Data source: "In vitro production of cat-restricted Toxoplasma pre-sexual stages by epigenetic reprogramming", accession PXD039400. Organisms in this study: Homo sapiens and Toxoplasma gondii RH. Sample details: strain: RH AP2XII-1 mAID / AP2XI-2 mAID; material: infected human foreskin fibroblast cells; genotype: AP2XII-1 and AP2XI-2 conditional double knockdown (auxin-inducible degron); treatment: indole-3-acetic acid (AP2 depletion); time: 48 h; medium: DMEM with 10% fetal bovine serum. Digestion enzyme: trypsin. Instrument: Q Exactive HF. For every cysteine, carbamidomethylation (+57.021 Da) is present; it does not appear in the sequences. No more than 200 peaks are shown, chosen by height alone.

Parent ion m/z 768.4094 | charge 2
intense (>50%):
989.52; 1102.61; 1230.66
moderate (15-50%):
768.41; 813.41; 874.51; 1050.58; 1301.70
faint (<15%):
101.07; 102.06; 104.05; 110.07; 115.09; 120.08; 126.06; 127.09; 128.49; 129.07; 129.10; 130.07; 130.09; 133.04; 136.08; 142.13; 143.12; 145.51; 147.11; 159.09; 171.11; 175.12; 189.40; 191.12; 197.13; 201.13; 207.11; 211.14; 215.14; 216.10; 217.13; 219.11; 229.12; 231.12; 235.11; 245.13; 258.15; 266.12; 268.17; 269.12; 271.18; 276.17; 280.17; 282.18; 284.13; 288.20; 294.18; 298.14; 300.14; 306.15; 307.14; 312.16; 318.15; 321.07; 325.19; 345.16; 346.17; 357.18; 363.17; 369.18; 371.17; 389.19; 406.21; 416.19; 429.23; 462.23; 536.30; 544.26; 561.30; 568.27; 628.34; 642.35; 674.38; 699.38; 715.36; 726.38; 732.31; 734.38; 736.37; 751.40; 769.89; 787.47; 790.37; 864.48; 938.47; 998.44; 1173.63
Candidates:
1) SFAGALDSLLVGETR (confidence 99%)
Modified residues: none; Theoretical neutral mass: 1534.7991 Da; Precursor error: +3.3 ppm; Intensity explained: 68%; Bond coverage: 12 of 14; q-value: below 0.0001; Protein match: Uncharacterized protein (BN1205_024880, B6KJF8); Location: 370-384; Taxon: Toxoplasma gondii; Residues whose order the peaks leave open: S1-F2, G12-E13
Interpreted peaks: 175.12 y1, 276.17 y2, 462.23 y4, 561.30 y5, 674.38 y6, 787.47 y7, 874.51 y8, 989.52 y9, 1102.61 y10, 1173.63 y11, 1230.66 y12, 1301.70 y13, 235.11 b2, 306.15 b3, 363.17 b4, 429.23 y8-NH3++, 642.35 y13-H2O++, 345.16 b4-H2O, 416.19 b5-H2O, 207.11 a2, 768.41 p++, 101.07 internal-AG-CO, 129.07 internal-AG, 191.12 internal-FA-CO, 201.13 internal-SL, 219.11 internal-FA, 229.12 internal-LD, 357.18 internal-GALD, 102.06 Imm-E, 120.08 Imm-F